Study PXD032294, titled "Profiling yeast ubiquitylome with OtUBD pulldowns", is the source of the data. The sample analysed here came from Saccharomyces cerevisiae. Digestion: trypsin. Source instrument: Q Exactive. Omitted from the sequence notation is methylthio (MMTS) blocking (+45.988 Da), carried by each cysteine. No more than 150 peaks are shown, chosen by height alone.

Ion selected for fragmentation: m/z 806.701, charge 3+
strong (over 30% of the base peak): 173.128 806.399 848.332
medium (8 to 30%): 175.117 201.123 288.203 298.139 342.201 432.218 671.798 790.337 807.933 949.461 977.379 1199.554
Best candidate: SIEDVQEEVQGKVEGEDDGAER, 0.60; something else, 0.40
Fragment assignments: 175.117 -> y1 +R; 432.218 -> y4 +GAE; 848.332 -> y8; 977.379 -> y9 +E; 201.123 -> b2 +SI; 173.128 -> a2